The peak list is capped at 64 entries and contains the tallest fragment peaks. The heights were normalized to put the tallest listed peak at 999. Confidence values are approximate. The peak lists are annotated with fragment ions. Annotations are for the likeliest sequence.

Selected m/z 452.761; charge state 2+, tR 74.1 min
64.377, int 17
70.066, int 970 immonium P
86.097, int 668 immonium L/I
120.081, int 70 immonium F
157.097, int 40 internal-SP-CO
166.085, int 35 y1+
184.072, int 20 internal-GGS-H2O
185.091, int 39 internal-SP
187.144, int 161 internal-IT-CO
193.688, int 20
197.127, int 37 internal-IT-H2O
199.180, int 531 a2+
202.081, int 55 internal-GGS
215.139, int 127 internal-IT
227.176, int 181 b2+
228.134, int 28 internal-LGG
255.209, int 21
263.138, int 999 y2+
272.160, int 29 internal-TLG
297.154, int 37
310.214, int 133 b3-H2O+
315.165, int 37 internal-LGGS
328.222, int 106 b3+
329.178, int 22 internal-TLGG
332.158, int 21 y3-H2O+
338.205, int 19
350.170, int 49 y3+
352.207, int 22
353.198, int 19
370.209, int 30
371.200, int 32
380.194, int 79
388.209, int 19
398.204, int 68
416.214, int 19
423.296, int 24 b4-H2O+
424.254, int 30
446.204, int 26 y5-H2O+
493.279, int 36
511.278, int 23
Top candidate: LITLGGSPF (near certain)
Modified residues: none; Calculated monoisotopic mass: 903.5066 Da; Backbone bonds with an ion: 5 of 8; Protein match: Non-heme iron-containing ferritin (SPD_1402, A0A0H2ZMB7); Protein positions: 81-89; Neutral mass: 903.507 Da; Cleavage: one end was not made by the enzyme; Stretches of unproven order: L4-G6

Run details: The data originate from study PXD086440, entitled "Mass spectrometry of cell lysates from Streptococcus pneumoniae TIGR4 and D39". Organisms in this study: Streptococcus pneumoniae TIGR4 and Streptococcus pneumoniae D39. Sample details: strain: D39; genotype: wild type; material: cell lysate; extract: size-exclusion fractions 4-5, >10 kDa, SDS-PAGE band. Digestion: trypsin. Spectra from Q Exactive HF, fragmentation method HCD.